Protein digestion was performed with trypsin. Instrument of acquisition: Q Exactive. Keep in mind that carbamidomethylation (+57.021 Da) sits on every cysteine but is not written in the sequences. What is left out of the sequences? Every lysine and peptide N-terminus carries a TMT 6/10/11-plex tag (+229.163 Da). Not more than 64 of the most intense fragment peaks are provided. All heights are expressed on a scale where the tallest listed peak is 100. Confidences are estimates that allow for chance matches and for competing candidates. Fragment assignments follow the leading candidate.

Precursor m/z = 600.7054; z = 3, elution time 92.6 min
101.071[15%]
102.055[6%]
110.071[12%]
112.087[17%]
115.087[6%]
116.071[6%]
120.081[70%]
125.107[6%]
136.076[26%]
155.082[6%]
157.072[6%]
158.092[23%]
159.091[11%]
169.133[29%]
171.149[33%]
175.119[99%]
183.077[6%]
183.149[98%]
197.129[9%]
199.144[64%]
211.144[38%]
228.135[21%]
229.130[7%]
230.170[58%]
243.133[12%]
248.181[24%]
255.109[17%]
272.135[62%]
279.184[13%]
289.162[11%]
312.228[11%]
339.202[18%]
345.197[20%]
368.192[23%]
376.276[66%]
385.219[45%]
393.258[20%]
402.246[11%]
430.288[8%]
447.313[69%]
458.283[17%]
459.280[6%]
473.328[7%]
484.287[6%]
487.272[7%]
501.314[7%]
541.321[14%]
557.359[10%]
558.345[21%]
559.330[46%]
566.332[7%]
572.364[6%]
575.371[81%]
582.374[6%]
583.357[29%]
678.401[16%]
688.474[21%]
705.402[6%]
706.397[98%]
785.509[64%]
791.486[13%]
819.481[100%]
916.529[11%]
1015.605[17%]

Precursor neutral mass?
Multiplying (m/z − 1.00728) by 3 gives a neutral mass of 1799.094 Da.

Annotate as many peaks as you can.
376.276 -> y1; 447.313 -> y2; 575.371 -> y3; 785.509 -> y5; 393.258 -> y5 2+; 345.197 -> b1; 458.283 -> b2; 559.330 -> b3; 706.397 -> b4; 819.481 -> b5; 916.529 -> b6; 1015.605 -> b7; 557.359 -> y3-H2O; 558.345 -> y3-NH3; 541.321 -> b3-H2O; 430.288 -> a2; 678.401 -> a4; 791.486 -> a5; 169.133 -> int. PV-CO; 183.149 -> int. LP-CO; 197.129 -> int. PV; 211.144 -> int. LP; 339.202 -> int. PIQ; 101.071 -> imm Q; 120.081 -> imm F; 230.170 -> cleaved tag

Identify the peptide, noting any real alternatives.
  DLTFLPVPIQAK [99%]

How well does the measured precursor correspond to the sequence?
The m/z calculates to 600.7060, so the error is -1.0 ppm.

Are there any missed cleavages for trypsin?
None present.

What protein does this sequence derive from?
Angiotensinogen (AGT, A0A8C0NFU3), residues 117 to 128; it is shared, with other genes numbering 1.

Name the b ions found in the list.
b1, b2, b3, b4, b5, b6 and b7.